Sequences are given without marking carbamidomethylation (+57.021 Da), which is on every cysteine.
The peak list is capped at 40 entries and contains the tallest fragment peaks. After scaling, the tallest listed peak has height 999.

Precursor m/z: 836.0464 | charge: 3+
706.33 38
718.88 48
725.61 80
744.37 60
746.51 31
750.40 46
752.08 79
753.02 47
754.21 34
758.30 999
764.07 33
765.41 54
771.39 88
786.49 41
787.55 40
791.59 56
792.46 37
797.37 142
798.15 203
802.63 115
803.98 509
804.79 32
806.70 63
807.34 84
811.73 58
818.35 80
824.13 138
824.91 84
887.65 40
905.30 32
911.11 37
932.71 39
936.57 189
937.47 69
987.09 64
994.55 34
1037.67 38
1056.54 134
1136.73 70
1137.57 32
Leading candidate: YAPTTTPS[+79.9663]PEDGFEVQPLHPDK - strong
Modified residues: phosphorylation on S8 | Formula: C109H161N26O40P | Order not fixed by the main ion series: Y1-A2, P3-T5, P7-Q16, P17-K22
Assigned peaks: 758.30 -> y20+++; 936.57 -> y16++; 987.09 -> y17++; 706.33 -> y6

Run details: Taxon: Mus musculus. Sample conditions: material: hippocampus; time: 9 months of age; extract: TiO2-enriched phosphopeptides. For digestion, trypsin was used. The instrument was LTQ Orbitrap Elite, and the fragmentation method was CID. MS2 resolution: low (0.5 m/z tolerance).